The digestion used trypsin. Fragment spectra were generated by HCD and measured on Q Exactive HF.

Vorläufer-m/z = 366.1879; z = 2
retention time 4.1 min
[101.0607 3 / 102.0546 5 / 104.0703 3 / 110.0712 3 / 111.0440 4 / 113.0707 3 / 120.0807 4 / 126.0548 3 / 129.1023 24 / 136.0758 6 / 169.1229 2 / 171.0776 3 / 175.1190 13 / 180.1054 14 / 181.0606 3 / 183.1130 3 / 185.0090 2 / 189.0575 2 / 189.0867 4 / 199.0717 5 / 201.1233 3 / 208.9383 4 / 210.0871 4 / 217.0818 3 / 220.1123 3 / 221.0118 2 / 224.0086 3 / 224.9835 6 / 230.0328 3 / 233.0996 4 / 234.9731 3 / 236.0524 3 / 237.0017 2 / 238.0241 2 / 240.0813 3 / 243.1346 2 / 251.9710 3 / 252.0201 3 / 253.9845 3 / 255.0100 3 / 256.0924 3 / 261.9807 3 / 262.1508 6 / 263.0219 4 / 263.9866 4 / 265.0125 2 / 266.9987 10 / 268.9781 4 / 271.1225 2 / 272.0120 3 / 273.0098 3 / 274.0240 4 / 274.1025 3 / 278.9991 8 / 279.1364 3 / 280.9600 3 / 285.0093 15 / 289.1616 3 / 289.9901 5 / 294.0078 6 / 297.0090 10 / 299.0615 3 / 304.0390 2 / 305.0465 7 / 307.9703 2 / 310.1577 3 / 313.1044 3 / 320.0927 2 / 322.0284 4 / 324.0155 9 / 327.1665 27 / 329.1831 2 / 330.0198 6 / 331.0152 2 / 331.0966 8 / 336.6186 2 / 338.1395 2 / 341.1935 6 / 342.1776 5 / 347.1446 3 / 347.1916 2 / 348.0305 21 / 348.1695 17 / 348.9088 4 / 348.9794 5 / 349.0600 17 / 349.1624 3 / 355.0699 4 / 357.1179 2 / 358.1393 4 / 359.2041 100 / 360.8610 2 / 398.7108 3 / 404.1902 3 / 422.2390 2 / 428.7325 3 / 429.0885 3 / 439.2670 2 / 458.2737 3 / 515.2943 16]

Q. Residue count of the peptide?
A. Peptide length = 7 residues.

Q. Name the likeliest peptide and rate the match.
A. ESGVPSR
Confidence: very likely, 95%

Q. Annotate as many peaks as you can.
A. y3 at 359.2041, y5 at 515.2943, y1 at 175.1190, y2 at 262.1508, y3-H2O at 341.1935, b2-H2O at 199.0717, y3-NH3 at 342.1776, a1 at 102.0546, a2 at 189.0867, b2 at 217.0818, b3-H2O at 256.0924, y4 at 458.2737, b3 at 274.1025

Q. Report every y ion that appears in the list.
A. y1, y2, y3, y4 and y5.